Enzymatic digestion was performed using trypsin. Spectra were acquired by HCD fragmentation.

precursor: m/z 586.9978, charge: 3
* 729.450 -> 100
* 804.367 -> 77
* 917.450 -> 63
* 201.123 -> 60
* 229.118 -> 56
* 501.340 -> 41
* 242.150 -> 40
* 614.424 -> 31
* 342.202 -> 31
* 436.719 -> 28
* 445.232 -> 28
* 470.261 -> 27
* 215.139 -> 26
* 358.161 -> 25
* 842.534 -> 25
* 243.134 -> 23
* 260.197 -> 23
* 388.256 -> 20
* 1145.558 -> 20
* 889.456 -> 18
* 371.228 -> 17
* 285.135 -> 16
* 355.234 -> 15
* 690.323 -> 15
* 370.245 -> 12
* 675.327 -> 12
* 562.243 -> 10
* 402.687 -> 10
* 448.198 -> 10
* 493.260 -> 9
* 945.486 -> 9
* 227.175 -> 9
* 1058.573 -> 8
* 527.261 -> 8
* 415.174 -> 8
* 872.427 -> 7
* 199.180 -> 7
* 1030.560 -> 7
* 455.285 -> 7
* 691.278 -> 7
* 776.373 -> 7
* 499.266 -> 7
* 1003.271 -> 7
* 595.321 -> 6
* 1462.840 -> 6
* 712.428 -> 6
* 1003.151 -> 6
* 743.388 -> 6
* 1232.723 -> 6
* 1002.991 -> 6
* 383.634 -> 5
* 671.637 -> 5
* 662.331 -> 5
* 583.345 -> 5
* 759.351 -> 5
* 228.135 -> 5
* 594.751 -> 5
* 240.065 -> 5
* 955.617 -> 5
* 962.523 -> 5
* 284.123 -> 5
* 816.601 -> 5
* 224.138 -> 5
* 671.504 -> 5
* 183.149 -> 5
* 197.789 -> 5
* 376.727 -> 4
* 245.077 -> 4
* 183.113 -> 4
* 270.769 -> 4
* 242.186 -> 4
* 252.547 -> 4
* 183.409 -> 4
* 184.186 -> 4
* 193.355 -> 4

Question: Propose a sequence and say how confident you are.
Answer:
- LEFHYNLLDILQIK [99%]

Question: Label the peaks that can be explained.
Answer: y6 at 729.450; b6 at 804.367; b7 at 917.450; internal LD-CO at 201.123; internal LD at 229.118; y4 at 501.340; internal LQ at 242.150; y5 at 614.424; internal LLD at 342.202; internal DILQ at 470.261; a2 at 215.139; y7 at 842.534; b2 at 243.134; y2 at 260.197; y3 at 388.256; b9 at 1145.558; a7 at 889.456; y3-NH3 at 371.228; internal FH at 285.135; internal ILQ at 355.234; b5 at 690.323; y3-H2O at 370.245; internal FHYN at 562.243; b6++ at 402.687; internal FHY at 448.198; internal LL at 227.175; b4 at 527.261; internal HYN at 415.174; internal LL-CO at 199.180; internal LLDI at 455.285; a6 at 776.373; a4 at 499.266; y6-NH3 at 712.428; y10 at 1232.723; a5 at 662.331; internal NL at 228.135; y8 at 955.617; y2-H2O at 242.186

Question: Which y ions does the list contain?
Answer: y2, y3, y4, y5, y6, y7, y8 and y10.